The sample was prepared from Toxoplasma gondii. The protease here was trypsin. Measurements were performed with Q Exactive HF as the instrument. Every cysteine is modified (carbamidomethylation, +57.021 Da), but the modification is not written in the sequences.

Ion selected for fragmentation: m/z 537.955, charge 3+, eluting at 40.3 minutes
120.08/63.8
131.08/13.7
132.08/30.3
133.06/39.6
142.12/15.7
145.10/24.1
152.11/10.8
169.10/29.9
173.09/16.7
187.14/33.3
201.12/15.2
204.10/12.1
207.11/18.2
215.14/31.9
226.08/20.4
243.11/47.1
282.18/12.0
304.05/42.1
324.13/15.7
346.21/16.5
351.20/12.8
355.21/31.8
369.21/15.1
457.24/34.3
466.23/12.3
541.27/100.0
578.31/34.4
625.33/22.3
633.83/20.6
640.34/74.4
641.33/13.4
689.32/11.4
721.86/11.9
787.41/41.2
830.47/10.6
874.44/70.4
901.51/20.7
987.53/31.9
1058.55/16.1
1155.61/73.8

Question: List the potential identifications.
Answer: LTNQPALSFVGEHAK (confidence 99%)

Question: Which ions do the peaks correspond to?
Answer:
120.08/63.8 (immonium F)
131.08/13.7 (?)
132.08/30.3 (?)
133.06/39.6 (?)
142.12/15.7 (?)
145.10/24.1 (?)
152.11/10.8 (?)
169.10/29.9 (int PA)
173.09/16.7 (?)
187.14/33.3 (a2)
201.12/15.2 (y2-NH3)
204.10/12.1 (?)
207.11/18.2 (?)
215.14/31.9 (b2)
226.08/20.4 (?)
243.11/47.1 (int NQ)
282.18/12.0 (int PAL)
304.05/42.1 (?)
324.13/15.7 (int GEH)
346.21/16.5 (?)
351.20/12.8 (?)
355.21/31.8 (y3)
369.21/15.1 (int PALS)
457.24/34.3 (b4)
466.23/12.3 (y4-H2O)
541.27/100.0 (y5)
578.31/34.4 (y11++)
625.33/22.3 (b6)
633.83/20.6 (y12-NH3++)
640.34/74.4 (y6)
641.33/13.4 (?)
689.32/11.4 (?)
721.86/11.9 (?)
787.41/41.2 (y7)
830.47/10.6 (?)
874.44/70.4 (y8)
901.51/20.7 (?)
987.53/31.9 (y9)
1058.55/16.1 (y10)
1155.61/73.8 (y11)

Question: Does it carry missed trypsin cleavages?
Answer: No missed sites.

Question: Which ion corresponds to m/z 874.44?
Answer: The peak at m/z 874.44 is assigned to y8, which represents the last 8 residues (SFVGEHAK), charge 1+.